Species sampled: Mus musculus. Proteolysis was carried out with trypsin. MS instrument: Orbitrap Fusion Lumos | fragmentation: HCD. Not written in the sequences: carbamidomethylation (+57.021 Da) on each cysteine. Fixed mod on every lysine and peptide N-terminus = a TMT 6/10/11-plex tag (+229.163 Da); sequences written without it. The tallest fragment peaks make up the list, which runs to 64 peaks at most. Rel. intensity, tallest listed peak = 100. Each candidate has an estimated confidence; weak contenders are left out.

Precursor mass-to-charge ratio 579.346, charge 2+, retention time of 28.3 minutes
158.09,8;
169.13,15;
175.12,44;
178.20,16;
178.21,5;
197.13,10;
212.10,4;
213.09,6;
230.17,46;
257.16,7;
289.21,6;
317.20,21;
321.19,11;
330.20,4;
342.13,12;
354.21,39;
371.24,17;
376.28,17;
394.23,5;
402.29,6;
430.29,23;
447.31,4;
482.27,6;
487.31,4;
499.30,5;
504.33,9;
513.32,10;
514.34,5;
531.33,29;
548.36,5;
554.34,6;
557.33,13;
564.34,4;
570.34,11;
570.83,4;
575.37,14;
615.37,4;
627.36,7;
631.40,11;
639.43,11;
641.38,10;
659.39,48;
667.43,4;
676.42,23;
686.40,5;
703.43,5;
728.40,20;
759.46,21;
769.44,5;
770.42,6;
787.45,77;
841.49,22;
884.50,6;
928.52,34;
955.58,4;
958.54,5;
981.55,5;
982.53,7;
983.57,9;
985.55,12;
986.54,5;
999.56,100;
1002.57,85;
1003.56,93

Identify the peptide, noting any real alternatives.
* SLTQQPVR | 99%

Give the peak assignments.
y1 (175.12); y3 (371.24); y4 (499.30); y5 (627.36); y6 (728.40); y7 (841.49); b1 (317.20); b2 (430.29); b3 (531.33); b4 (659.39); b5 (787.45); b6 (884.50); b7 (983.57); y1-17 (158.09); y2-17 (257.16); y3-17 (354.21); y4-17 (482.27); b3-18 (513.32); b4-18 (641.38); b5-18 (769.44); b5-17 (770.42); a1 (289.21); a2 (402.29); a4 (631.40); a5 (759.46); a7 (955.58); precursor-18^2 (570.34); precursor-17^2 (570.83); internal PV-28 (169.13); internal PV (197.13); tag ion (230.17)

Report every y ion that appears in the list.
y1, y3, y4, y5, y6 and y7.